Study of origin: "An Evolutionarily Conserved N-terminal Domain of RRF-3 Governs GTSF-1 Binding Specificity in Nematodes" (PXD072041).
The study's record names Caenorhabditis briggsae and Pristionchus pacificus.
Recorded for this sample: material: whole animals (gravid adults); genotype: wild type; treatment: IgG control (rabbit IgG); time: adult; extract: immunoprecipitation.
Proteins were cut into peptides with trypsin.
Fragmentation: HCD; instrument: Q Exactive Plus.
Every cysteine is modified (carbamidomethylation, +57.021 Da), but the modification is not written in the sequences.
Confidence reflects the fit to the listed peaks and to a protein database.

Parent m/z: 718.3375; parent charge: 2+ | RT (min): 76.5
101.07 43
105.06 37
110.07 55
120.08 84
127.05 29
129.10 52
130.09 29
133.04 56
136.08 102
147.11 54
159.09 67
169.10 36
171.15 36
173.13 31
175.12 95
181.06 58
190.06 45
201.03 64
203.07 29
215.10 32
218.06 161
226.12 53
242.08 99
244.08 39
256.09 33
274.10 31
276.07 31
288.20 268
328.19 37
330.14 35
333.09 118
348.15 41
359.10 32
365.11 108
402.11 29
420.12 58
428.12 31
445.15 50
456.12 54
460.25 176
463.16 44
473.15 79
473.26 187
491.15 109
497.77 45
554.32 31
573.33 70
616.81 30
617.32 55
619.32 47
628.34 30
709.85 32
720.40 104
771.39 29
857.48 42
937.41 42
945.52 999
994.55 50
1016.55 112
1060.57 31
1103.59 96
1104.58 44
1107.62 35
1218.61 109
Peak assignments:
175.12  y1 +R
288.20  y2 +L
460.25  y4 +GD
573.33  y5 +I
720.40  y6 +F
945.52  y8 +PQ
473.26  y8 2+
1016.55  y9 +A
1103.59  y10 +S
1218.61  y11 +D
218.06  b2 +GC
333.09  b3 +D
420.12  b4 +S
491.15  b5 +A
402.11  b4-H2O
473.15  b5-H2O
190.06  a2
463.16  a5
169.10  internal-AP
203.07  internal-DS
226.12  internal-PQ
256.09  internal-DSA-H2O
274.10  internal-DSA
276.07  internal-CD
101.07  imm(Q)
120.08  imm(F)
133.04  imm(C(cam))
Matches:
  GCDSAPQFIGDLR (0.99)
PTMs: only the fixed ones
Chemical formula: C60H94N18O21S
Monoisotopic mass: 1434.6562 Da
Mass error: +3.0 ppm
Explained intensity: 66%
Protein match: Ketn-1 (WBGene00115220, A0A2A6C1B7)
Measured neutral mass: 1434.660 Da
Stretches of unproven order: G1-C2, P6-Q7, G10-D11